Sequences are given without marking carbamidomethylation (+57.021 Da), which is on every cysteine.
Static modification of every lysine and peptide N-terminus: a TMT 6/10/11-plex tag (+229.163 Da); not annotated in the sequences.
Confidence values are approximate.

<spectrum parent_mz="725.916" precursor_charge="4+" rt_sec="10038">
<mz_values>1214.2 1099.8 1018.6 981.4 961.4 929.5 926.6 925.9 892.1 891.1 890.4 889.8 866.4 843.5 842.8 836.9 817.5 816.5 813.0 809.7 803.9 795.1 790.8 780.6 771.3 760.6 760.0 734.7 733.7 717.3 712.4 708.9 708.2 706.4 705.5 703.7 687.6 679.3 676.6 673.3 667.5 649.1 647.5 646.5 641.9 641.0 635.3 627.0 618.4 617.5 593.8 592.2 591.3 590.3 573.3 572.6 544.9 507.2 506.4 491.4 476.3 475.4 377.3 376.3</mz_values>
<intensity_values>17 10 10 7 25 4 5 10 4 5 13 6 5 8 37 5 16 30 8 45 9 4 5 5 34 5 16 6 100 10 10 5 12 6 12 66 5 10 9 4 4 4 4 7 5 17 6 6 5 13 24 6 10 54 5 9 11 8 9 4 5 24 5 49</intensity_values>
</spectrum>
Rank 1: VDKETLFNLIM(ox)AANYLDVK
ID confidence: 99%
PTMs: oxidation on M11
Chemical formula: C124[13C]12H221N26[15N]3O37S
Theoretical neutral mass: 2899.6338 Da
Explained intensity: 37%
Bonds covered: 11 of 18
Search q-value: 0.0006
Species: Paratrimastix pyriformis
Observed mass: 2899.635 Da
Order taken from the database: V1-F7, N8-L9
Fragment annotation: 376.3 y1, 377.3 y1 iso1, 475.4 y2, 476.3 y2 iso1, 590.3 y3, 591.3 y3 iso1, 646.5 b7^2, 703.7 y4, 760.0 b9^2, 816.5 b10^2, 866.4 y5, 890.4 b11^2, 925.9 b12^2, 961.4 b13^2, 1099.8 b15^2

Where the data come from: Taxonomy: Paratrimastix pyriformis. Sample details: material: cells; tmt channels: differential centrifugation subcellular fractions (LOPIT). Digestion was done with trypsin. For these measurements the instrument was Orbitrap Fusion and fragmentation was done by CID. Fragment masses are of low resolution, good to about 0.5 m/z.